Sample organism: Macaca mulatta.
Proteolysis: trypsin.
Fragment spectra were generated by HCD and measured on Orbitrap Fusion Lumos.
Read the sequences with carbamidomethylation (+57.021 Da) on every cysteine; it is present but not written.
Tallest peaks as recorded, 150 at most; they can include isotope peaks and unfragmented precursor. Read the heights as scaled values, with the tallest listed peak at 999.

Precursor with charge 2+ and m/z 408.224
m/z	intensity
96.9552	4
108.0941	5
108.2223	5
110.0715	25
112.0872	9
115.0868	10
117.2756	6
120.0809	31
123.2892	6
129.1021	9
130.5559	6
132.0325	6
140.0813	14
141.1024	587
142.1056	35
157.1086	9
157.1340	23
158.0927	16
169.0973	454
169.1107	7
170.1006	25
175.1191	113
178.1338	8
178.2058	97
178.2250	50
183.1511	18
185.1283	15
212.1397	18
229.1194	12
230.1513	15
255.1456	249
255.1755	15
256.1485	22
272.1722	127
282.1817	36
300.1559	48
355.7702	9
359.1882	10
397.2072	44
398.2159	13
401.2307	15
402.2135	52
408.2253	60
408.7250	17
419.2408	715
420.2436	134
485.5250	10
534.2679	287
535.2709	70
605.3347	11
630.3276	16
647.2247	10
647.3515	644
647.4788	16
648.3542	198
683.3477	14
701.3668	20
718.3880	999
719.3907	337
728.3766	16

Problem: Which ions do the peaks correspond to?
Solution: 112.09 immonium R-NH3, 120.08 immonium F, 141.10 a_2, 142.11 a_2 isotope, 157.11 y_1-H2O, 157.13 int AL-CO, 158.09 y_1-NH3, 169.10 b_2, 170.10 b_2 isotope, 175.12 y_1, 185.13 int AL, 229.12 int LD, 255.15 y_2-NH3, 256.15 y_2-NH3 isotope, 272.17 y_2, 282.18 b_3, 300.16 int ALD, 397.21 b_4, 401.23 y_3-H2O, 402.21 y_3-NH3, 408.23 p++, 408.73 p++ isotope, 419.24 y_3, 420.24 y_3 isotope, 534.27 y_4, 535.27 y_4 isotope, 630.33 y_5-NH3, 647.35 y_5, 648.35 y_5 isotope, 701.37 y_6-NH3, 718.39 y_6, 719.39 y_6 isotope

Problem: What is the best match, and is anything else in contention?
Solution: PALDFPR
Assignment confidence: very high

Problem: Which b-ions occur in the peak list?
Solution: b2, b3 and b4.